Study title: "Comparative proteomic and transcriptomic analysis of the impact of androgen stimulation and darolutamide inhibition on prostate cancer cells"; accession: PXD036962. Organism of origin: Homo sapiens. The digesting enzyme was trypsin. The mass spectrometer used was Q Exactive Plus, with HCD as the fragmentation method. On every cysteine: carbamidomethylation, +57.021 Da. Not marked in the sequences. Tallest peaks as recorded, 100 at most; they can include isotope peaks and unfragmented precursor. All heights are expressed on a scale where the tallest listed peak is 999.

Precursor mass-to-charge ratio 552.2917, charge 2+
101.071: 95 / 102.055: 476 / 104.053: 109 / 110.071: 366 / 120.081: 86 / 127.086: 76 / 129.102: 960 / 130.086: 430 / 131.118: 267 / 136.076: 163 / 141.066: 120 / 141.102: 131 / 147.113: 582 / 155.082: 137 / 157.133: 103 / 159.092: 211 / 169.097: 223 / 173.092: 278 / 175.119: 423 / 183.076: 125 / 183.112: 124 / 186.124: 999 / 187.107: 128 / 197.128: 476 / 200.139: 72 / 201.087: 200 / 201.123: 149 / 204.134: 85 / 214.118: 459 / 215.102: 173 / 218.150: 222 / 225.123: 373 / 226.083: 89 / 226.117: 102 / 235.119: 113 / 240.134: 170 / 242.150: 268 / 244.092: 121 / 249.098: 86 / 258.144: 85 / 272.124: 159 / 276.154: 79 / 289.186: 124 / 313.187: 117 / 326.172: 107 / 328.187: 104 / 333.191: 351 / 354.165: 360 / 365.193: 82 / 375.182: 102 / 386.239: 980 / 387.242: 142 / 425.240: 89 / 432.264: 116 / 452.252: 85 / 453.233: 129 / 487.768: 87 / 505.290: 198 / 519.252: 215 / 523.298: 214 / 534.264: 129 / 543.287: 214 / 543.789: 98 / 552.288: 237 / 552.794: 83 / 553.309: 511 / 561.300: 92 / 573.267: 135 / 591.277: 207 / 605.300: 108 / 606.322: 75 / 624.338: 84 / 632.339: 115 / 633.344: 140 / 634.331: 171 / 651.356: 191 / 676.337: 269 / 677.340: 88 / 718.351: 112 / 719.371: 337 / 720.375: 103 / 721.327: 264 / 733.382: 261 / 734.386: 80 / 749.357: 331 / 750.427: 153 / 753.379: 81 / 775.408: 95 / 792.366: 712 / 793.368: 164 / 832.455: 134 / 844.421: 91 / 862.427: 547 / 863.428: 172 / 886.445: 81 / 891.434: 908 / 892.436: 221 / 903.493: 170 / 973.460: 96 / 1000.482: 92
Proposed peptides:
- EAALKEEWK (high, 99%)
Mods: none | Molecular formula: C50H78N12O16 | Monoisotopic mass: 1102.5659 Da | Error: +2.7 ppm | Bonds covered: 7 of 8 | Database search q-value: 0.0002 | Observed mass: 1102.569 Da | Residues the ladder does not order: none
Explained peaks:
102.055 → a1+
129.102 → y1-H2O+
130.086 → y1-NH3+
147.113 → y1+
159.092 → imm. W
173.092 → a2+
183.076 → b2-H2O+
201.087 → b2+
272.124 → b3+
333.191 → y2+
452.252 → y7++
487.768 → y8++
543.287 → precursor-H2O++
543.789 → precursor-H2O++ isotope
552.288 → precursor++
552.794 → precursor++ isotope
573.267 → y4-H2O+
591.277 → y4+
624.338 → b6-H2O+
719.371 → y5+
720.375 → y5+ isotope
753.379 → b7-H2O+
832.455 → y6+
903.493 → y7+
Probable co-eluting peptide: LQETLSAADR/2 at m/z 552.29, with y1+ 175.119, b2+ 242.150, y5+ 519.252, y6+ 632.339, y7+ 733.382, y8+ 862.427